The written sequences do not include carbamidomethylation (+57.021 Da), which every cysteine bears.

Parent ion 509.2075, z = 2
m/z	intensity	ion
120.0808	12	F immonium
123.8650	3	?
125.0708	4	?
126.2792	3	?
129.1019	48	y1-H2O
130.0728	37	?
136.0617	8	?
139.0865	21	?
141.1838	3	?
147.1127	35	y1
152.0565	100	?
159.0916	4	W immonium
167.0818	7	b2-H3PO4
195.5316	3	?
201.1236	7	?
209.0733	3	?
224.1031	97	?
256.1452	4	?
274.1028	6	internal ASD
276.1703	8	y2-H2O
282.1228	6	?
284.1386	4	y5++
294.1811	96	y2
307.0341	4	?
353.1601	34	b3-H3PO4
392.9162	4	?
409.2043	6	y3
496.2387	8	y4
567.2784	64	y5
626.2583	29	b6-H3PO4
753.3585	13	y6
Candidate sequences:
  S(ph)PWASDFK | 0.99
PTMs: phosphorylation on S1; Elemental formula: C44H61N10O16P; Precursor mass error: -0.0 ppm; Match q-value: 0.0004; Source protein: Microtubule-associated protein 1A (MAP1A, P78559); Observed mass: 1016.400 Da

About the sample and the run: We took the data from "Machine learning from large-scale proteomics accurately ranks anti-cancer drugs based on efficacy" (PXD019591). Taxon: Homo sapiens. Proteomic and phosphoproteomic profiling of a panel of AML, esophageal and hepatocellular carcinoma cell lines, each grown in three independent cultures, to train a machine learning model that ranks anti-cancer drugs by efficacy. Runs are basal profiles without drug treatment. Conditions of this sample: material: cancer cell line. Cleavage enzyme: trypsin. Instrument of acquisition: Q Exactive Plus.